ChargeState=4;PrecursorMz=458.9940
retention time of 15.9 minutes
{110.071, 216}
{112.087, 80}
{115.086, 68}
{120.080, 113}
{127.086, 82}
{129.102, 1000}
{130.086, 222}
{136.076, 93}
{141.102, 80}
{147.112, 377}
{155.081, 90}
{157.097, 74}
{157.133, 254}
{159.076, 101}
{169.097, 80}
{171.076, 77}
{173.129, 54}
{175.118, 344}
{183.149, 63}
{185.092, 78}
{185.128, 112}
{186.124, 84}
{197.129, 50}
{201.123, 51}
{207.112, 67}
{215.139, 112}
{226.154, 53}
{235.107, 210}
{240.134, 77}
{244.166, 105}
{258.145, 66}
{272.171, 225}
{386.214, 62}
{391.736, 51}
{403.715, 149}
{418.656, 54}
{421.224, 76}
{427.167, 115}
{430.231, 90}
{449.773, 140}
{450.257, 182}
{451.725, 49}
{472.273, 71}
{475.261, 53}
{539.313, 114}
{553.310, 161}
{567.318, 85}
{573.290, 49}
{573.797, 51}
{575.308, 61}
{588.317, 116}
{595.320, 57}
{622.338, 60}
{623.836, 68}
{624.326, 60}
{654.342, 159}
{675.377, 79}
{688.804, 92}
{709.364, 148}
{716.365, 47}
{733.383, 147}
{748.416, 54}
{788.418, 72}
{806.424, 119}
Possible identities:
#1 KKEVDATSPAPSTSSTVK: fairly confident
Mass error: -3.2 ppm
Matched intensity: 34%
Cleavages seen: 7 of 17
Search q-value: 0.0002
From protein: Gamma-interferon-inducible protein 16 (IFI16, Q16666)
Protein's organism: Homo sapiens
Measured neutral mass: 1831.947 Da
Fragment matches: y1 at 147.112, y6 at 622.338, y7 at 709.364, y8 at 806.424, y8^2 at 403.715, b2^2 at 129.102, b7^3 at 258.145, b8^2 at 430.231, y1-NH3 at 130.086, y8-H2O at 788.418, y12-NH3^2 at 573.290, b6-NH3 at 654.342, b8-H2O^2 at 421.224, y12-NH3^2 isotope at 573.797

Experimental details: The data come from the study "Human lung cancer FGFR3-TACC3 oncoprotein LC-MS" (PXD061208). The sample under study is from Homo sapiens. Cleaved with trypsin. Fragmentation was carried out by HCD, with Orbitrap Exploris 480 as the instrument.